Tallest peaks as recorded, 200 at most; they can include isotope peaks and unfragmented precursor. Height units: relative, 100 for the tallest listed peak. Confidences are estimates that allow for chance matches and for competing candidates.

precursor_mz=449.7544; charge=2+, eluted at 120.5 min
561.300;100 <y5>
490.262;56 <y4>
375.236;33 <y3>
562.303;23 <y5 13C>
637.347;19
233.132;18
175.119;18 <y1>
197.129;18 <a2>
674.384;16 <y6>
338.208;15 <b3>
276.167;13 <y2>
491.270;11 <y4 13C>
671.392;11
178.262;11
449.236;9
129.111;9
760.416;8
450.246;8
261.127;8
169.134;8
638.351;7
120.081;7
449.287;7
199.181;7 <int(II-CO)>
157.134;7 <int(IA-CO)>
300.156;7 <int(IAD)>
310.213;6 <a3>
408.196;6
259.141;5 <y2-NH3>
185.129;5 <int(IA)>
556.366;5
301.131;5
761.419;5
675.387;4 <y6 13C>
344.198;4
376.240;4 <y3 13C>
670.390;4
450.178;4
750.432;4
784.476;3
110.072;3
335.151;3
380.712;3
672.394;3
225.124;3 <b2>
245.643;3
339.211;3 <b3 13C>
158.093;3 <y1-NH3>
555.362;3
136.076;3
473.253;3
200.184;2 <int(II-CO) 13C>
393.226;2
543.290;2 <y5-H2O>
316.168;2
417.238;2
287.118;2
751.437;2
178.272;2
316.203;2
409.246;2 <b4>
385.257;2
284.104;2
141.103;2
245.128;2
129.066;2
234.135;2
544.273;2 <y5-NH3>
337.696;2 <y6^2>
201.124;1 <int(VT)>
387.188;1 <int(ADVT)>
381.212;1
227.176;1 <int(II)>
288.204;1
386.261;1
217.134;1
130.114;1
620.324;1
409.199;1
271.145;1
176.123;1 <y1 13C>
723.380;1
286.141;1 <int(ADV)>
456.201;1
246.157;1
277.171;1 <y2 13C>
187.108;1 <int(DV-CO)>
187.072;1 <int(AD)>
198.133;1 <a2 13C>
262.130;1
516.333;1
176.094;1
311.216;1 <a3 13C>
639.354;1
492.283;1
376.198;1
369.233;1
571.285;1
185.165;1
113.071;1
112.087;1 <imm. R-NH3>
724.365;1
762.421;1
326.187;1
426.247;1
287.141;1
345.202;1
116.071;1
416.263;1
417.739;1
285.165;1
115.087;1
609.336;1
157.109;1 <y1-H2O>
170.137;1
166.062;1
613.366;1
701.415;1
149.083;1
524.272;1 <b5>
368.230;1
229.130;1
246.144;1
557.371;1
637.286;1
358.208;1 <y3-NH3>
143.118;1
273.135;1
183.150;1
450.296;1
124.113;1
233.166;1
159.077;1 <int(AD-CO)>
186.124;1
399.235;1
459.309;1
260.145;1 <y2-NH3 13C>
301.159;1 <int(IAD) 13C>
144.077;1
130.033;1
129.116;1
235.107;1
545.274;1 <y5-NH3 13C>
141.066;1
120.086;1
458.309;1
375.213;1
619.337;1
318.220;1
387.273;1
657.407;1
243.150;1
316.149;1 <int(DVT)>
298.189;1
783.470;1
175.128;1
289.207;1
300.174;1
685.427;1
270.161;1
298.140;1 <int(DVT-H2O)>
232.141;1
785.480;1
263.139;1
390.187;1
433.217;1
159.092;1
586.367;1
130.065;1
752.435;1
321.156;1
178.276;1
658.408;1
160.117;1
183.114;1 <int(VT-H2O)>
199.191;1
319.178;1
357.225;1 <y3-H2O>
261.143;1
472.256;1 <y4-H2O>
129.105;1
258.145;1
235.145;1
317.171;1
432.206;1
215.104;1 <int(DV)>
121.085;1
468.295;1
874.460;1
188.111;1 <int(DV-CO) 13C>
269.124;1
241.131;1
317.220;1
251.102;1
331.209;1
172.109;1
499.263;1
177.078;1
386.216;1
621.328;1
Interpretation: [-17.0265]-QIIADVTR, high, 99%
Elemental formula: C39H67N11O13
Theoretical neutral mass: 897.4920 Da
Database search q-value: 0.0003
Observed mass: 897.494 Da
Probable co-eluting peptide: M[+15.9949]LFPFAR (2+), giving y2 246.157, b2 261.127, y3 393.226, b3 408.196, y5 637.347, y6 750.432

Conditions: The sample material stems from Rhizobium etli CFN 42. Recorded for this sample: strain: CFN42; material: free-living cells; setting: free-living culture; time: 6 h growth; medium: minimal medium with ammonium chloride and succinate. Cleavage enzyme: trypsin. Data were collected with HCD fragmentation on LTQ.